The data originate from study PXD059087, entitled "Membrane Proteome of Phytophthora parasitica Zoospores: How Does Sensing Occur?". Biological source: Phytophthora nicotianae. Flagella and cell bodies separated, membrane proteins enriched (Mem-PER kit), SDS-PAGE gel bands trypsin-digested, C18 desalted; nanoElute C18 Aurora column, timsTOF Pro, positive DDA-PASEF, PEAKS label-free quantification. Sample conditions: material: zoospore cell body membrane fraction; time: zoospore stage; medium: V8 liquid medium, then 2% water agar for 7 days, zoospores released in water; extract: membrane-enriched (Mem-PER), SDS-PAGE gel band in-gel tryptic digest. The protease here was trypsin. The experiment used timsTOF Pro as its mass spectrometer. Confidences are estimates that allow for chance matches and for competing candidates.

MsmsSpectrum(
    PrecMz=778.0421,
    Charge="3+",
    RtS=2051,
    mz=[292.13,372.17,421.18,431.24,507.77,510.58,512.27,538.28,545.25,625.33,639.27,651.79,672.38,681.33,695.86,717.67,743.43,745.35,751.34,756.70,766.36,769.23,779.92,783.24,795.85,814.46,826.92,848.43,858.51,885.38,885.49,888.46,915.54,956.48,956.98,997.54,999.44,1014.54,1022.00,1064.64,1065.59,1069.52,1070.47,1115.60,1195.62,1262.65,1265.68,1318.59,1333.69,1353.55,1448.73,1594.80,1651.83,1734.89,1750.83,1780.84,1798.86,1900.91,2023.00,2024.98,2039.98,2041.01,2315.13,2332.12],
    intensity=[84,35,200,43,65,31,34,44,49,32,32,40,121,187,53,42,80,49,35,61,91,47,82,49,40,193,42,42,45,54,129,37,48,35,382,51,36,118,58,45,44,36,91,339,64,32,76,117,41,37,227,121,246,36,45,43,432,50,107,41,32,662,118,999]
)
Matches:
1) YQEIM(ox)GFGGAFTEAAALQFHK - 0.99
Theoretical neutral mass: 2331.0994 Da | Matched intensity: 64% | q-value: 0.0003 | Protein: Glycosyl hydrolase family 30 TIM-barrel domain-containing protein (L914_03529, W2NWR7) | Precursor neutral mass: 2331.104 Da | Order taken from the database: Y1-Q2, L17-Q18, F19-K21
Peaks accounted for:
292.13: b2
421.18: b3
431.24: y3
507.77: y9++
672.38: y5
695.86: y13++
743.43: y6
814.46: y7
885.38: b7
885.49: y8
956.48: y18++
999.44: b9
1014.54: y9
1070.47: b10
1115.60: y10
1262.65: y11
1318.59: b12
1333.69: y12
1594.80: y15
1651.83: y16
1780.84: y17-H2O
1798.86: y17
2023.00: y19-H2O
2041.01: y19
2332.12: p